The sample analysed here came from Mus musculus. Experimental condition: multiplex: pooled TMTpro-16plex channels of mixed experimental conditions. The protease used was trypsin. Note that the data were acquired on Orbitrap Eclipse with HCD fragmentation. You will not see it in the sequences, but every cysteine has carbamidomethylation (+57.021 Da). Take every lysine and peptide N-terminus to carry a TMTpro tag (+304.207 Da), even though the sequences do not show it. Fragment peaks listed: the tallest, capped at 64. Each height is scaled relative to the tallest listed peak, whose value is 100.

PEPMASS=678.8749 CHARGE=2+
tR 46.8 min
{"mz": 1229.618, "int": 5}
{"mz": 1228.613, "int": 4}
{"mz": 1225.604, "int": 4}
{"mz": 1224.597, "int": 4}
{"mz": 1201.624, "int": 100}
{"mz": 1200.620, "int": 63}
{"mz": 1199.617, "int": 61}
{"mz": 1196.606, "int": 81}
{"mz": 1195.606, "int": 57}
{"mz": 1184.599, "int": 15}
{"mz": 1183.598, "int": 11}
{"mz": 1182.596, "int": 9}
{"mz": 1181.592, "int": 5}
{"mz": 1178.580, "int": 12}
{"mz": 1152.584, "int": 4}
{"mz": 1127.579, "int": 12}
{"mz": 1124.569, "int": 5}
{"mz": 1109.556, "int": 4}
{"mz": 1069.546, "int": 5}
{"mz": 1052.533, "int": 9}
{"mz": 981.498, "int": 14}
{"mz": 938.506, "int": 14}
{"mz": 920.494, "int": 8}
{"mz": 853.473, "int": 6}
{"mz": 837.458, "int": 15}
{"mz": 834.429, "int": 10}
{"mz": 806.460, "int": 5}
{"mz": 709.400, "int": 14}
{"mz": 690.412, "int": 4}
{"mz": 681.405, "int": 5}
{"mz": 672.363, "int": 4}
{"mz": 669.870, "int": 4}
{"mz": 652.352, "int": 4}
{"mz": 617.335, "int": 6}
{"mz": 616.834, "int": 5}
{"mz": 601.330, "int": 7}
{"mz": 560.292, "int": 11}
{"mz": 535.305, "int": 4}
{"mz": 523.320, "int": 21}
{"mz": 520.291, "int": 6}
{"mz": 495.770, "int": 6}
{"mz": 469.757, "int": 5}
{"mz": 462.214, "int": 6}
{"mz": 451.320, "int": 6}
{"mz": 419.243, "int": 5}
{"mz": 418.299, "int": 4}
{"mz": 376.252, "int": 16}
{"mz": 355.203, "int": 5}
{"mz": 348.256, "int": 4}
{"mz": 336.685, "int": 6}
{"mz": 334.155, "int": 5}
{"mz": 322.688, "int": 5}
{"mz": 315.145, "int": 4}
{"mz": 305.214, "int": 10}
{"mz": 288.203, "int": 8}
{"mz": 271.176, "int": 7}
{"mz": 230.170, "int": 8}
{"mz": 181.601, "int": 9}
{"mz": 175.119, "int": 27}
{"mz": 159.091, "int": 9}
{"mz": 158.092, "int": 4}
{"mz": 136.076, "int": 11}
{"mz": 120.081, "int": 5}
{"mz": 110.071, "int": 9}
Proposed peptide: AFWQTMIR, high, 99%
PTMs: only the fixed ones
Molecular formula: C57[13C]7H98N14[15N]2O14S
Backbone bonds with an ion: 7 of 7
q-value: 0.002
Observed mass: 1355.735 Da
Stretches of unproven order: none
Annotated peaks:
175.119,y1
288.203,y2
419.243,y3
520.291,y4
834.429,y6
981.498,y7
376.252,b1
523.320,b2
709.400,b3
837.458,b4
938.506,b5
1069.546,b6
158.092,y1-NH3
271.176,y2-NH3
920.494,b5-H2O
348.256,a1
681.405,a3
669.870,prec-H2O^2
462.214,int. FWQ
120.081,immonium F
159.091,immonium W
305.214,tag ion